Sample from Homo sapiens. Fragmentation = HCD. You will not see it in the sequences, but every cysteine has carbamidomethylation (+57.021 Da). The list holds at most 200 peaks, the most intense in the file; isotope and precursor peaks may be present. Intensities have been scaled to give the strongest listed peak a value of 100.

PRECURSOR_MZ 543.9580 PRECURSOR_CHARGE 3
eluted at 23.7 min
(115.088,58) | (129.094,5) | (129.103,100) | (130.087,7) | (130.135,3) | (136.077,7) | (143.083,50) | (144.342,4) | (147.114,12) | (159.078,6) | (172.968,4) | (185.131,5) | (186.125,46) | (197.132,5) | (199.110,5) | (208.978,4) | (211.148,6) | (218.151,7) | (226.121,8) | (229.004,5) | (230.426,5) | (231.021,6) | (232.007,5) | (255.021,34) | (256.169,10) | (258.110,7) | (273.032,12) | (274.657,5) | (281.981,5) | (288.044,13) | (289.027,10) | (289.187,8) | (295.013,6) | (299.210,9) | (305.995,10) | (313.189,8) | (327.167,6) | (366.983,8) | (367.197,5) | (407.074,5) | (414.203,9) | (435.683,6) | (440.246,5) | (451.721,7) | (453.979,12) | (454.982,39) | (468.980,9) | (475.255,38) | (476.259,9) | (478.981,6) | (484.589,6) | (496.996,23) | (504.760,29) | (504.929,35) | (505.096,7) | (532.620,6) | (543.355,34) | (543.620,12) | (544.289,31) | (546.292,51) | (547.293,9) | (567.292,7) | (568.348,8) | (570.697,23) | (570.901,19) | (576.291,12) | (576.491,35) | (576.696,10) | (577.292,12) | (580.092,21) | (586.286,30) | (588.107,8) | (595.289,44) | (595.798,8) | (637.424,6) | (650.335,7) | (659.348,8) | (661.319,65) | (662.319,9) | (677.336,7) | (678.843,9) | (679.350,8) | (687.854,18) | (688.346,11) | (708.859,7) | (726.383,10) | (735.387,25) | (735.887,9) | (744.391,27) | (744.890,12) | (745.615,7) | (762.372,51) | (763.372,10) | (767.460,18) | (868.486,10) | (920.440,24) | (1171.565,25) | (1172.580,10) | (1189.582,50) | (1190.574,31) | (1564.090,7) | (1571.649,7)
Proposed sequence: AALGKPTAGTTDAGEAAK
Chance of being right: 99%
Modified residues: none; Precursor error: +9.3 ppm; Intensity explained: 56%; Bonds covered: 13 of 17; Precursor neutral mass: 1628.852 Da; Residues the ladder does not order: P6-A8, G14-E15
Assigned peaks: y1 at 147.11, y2 at 218.15, y3 at 289.19, y5 at 475.26, y6 at 546.29, y7 at 661.32, y8 at 762.37, y10 at 920.44, y13 at 1189.58, y13^2 at 595.29, y14^2 at 659.35, y15^2 at 687.85, y16^2 at 744.39, b2 at 143.08, b3 at 256.17, b4 at 313.19, b9 at 767.46, b10 at 868.49, y1-18 at 129.10, y1-17 at 130.09, y10-18^2 at 451.72, y13-18 at 1171.57, y13-18^2 at 586.29, y14-18^2 at 650.34, y15-18^2 at 678.84, y16-18^2 at 735.39, a2 at 115.09, int GT at 159.08, int AL at 185.13, int GK at 186.13, int PT at 199.11, int AGE at 258.11, int LGK at 299.21, int PTAG at 327.17, y5 13C at 476.26, y6 13C at 547.29, y7 13C at 662.32, y15-18^2 13C at 679.35, y16-18^2 13C at 735.89, y16^2 13C at 744.89, y8 13C at 763.37